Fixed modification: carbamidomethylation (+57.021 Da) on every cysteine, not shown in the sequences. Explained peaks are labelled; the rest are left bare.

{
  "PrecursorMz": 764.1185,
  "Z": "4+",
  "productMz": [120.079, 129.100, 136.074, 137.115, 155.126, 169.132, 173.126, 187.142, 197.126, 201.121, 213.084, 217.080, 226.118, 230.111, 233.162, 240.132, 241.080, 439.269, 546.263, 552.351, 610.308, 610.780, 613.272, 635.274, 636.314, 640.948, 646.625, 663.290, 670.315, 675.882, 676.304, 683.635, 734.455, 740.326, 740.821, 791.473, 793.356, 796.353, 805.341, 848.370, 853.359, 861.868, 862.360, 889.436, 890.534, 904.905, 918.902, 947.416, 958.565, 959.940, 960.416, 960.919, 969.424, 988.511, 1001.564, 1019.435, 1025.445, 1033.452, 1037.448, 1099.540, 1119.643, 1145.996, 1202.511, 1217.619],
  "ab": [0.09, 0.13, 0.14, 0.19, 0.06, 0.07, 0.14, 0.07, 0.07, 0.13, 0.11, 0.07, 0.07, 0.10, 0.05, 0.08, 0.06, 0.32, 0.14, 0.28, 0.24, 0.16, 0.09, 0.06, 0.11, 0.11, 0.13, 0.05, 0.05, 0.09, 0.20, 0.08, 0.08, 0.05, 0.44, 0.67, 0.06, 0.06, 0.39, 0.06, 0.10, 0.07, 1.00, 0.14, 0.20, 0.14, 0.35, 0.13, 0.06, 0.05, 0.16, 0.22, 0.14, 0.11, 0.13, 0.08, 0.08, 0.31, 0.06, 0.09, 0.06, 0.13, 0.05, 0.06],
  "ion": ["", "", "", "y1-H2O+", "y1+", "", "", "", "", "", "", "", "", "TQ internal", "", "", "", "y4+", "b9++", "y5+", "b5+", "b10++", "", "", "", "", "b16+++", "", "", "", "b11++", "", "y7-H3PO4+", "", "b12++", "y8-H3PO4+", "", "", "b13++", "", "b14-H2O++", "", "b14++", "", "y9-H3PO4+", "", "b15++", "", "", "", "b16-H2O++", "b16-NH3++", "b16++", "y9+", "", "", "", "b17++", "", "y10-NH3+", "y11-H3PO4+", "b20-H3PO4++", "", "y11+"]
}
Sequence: R(+10)ITNDAR(+10)EDEMEENLTQVGS(ph)ILGNLK(+8) [very high, 99%]
Chemical formula: C103[13C]18H206N27[15N]10O49PS; Precursor error: -2.7 ppm; Share of listed intensity explained: 67%; Taxon: Homo sapiens

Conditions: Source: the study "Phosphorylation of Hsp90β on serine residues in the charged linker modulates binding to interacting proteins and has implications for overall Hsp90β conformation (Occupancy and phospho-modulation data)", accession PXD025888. Organism: Homo sapiens. The experiment used Orbitrap Fusion as its mass spectrometer.